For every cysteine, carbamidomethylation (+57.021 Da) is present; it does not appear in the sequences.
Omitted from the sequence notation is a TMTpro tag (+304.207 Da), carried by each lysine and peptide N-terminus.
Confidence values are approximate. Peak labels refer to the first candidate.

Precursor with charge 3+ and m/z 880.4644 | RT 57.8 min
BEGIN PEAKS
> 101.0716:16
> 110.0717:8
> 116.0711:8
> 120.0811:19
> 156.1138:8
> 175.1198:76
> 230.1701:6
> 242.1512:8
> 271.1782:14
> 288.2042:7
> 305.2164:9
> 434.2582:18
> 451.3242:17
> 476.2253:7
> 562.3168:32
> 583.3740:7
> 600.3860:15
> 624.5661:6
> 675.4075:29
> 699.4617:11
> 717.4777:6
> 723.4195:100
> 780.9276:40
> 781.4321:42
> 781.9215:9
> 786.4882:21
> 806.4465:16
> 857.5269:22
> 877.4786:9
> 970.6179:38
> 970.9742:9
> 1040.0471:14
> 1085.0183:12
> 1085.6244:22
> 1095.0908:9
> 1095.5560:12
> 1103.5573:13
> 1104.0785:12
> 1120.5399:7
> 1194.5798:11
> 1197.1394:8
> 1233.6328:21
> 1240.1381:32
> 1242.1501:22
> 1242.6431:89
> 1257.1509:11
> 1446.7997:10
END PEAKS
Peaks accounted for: [(101.0716, "immonium Q"), (120.0811, "immonium F"), (175.1198, "y(1)"), (242.1512, "internal QL"), (271.1782, "y(2)-17"), (288.2042, "y(2)"), (305.2164, "whole tag"), (434.2582, "b(1)"), (476.2253, "internal DFGR"), (562.3168, "b(2)"), (600.3860, "y(5)"), (675.4075, "b(3)"), (699.4617, "y(6)"), (723.4195, "y(13)(2+)"), (780.9276, "y(14)(2+)"), (781.4321, "y(14)(2+) isotope"), (786.4882, "y(7)"), (806.4465, "b(4)"), (857.5269, "y(8)"), (877.4786, "b(5)"), (970.6179, "y(9)"), (970.9742, "b(15)(2+)"), (1085.6244, "y(10)"), (1103.5573, "y(20)(2+)"), (1194.5798, "b(8)")]
Rank 1: EQLMASDDFGRDLASVQALLR
Confidence in the match: confident, 99%
Modified residues: only the fixed ones
Elemental formula: C107[13C]7H188N30[15N]2O37S
Calculated monoisotopic mass: 2638.3709 Da
Precursor mass error: +0.2 ppm
Intensity explained: 64%
Bonds covered: 15 of 20
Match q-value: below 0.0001
Organism: Mus musculus
Measured neutral mass: 2638.371 Da
Residues whose order the peaks leave open: S6-D7, F9-R11, Q17-L19

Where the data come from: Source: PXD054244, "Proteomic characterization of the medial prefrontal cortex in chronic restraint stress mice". The sample was obtained from Mus musculus. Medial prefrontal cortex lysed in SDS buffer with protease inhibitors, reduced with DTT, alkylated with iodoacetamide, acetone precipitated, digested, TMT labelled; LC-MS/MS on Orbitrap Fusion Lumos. Sample details: material: medial prefrontal cortex. The peptides result from digestion with trypsin. Acquisition was done on Orbitrap Fusion Lumos.